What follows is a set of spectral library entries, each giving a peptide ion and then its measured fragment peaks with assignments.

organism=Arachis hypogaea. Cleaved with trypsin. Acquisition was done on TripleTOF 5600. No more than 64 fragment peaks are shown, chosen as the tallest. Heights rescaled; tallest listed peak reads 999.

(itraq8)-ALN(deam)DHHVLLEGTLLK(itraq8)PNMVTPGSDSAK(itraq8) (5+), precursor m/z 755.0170
110.072 <999> imm(H) | 136.077 <360> | 139.088 <193> | 141.094 <244> | 143.104 <268> |
145.104 <286> | 147.110 <276> | 155.083 <201> | 161.111 <165> | 188.110 <181> |
199.109 <180> | 201.183 <827> | 203.185 <370> | 205.193 <264> | 212.102 <540> |
219.195 <596> | 221.195 <211> | 233.130 <168> | 259.098 <317> | 296.159 <167> |
305.209 <657> | 323.214 <188> | 339.142 <160> | 343.145 <275> int. PNM | 357.147 <225> |
376.244 <338> b1 | 418.294 <244> | 420.243 <185> | 429.228 <159> | 451.308 <668> |
451.326 <519> y1 | 461.300 <243> | 483.276 <192> y7 2+ | 489.340 <190> b2 | 522.362 <275> y2 |
529.374 <148> | 532.798 <147> | 533.307 <194> | 604.379 <175> | 609.373 <191> |
609.395 <295> y3 | 717.421 <210> | 719.372 <340> | 719.398 <839> b4 | 724.418 <317> y4 |
804.458 <216> | 827.440 <168> | 828.461 <264> a5 | 830.478 <167> | 856.426 <889> |
856.455 <437> b5 | 856.485 <360> | 868.449 <244> | 869.476 <200> b18 3+ | 947.510 <205> y7-H2O |
965.512 <529> y7 | 965.549 <148> | 993.483 <542> | 993.517 <434> b6 | 1092.575 <446> b7 |
1205.656 <295> b8 | 1318.731 <201> b9 | 1448.799 <211> | 1587.819 <411> b12-H2O
Estimated confidence: 95%